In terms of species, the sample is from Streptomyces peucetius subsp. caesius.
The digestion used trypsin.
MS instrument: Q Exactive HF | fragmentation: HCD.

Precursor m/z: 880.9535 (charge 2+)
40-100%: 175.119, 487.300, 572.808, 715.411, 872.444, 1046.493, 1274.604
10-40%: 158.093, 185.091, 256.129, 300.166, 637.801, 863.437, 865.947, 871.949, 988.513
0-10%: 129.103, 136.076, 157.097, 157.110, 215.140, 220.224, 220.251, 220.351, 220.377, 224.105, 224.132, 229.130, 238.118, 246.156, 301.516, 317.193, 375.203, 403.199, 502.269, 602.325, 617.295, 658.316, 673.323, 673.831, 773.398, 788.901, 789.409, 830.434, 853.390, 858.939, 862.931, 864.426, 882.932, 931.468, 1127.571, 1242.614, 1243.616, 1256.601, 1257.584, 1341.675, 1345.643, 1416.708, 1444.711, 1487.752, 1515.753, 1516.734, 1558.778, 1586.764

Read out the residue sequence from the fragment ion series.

The precursor sits at m/z 880.9535 with charge 2+, so the neutral mass is 1759.892 Da.

In the y series, reading runs from the C-terminus and begins at water plus a proton (19.018):
y1 175.119: +156.101 = R
y2 246.156: +71.037 = A
y3 317.193: +71.037 = A
y5 487.300: +170.107 = a gap, perhaps A + V, or G + L/I
y6 602.325: +115.025 = D
y7 715.411: +113.086 = L/I
y8 830.434: +115.023 = D
y10 988.513: +158.079 = a gap, perhaps A + S, or G + T
MH+ exceeds the last y ion by 772.39, corresponding to a stretch that the mass alone does not identify

With a proton (1.007) as the starting point, the b ladder from the N-terminus reads:
b2 185.091: +184.084 = a gap, perhaps P + S
b3 256.129: +71.038 = A
b4 403.199: +147.070 = F
b5 502.269: +99.070 = V
b6 617.295: +115.026 = D
b7 773.398: +156.103 = R
b9 931.468: +158.070 = a gap, perhaps A + S, or G + T
b10 1046.493: +115.025 = D
b12 1274.604: +228.111 = a gap, perhaps D + L/I, or E + V, or M + P
b13 1345.643: +71.039 = A
b14 1444.711: +99.068 = V
b15 1515.753: +71.042 = A
Spacing between the final b ion and MH+ minus water: 227.14 = a gap, perhaps A + R, or L/I + N, or Q + V

Together the steps give <gap 184.084>AFVDR<gap 158.070>DLDAVAAR, with each open stretch written as its mass. Each L may be isoleucine.

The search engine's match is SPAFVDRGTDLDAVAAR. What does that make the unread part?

184.084: SP, 184.085 by calculation
158.070: GT, 158.069 by calculation
The whole peptide comes to 1759.885 Da, against 1759.892 measured.

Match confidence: 0.99
Matched peaks: a2 157.097, y1-18 157.110, y1-17 158.093, y1 175.119, b2 185.091, y2-17 229.130, b3-18 238.118, y2 246.156, b3 256.129, y3-17 300.166, y3 317.193, a4 375.203, b4 403.199, y5 487.300, b5 502.269, y11^2+ 572.808, y6 602.325, b6 617.295, b12^2+ 637.801, b13^2+ 673.323, b13^2+ iso1 673.831, y7 715.411, b7 773.398, y15^2+ 788.901, y15^2+ iso1 789.409, y8 830.434, parent-18^2+ 871.949, parent-17^2+ 872.444, b9 931.468, y10 988.513, b10 1046.493, y11-17 1127.571, y12-17 1242.614, y12-17 iso1 1243.616, b12-18 1256.601, b12-17 1257.584, b12 1274.604, y13-17 1341.675, b13 1345.643, a14 1416.708, b14 1444.711, y14-18 1487.752, b15 1515.753, y15-18 1558.778, b16 1586.764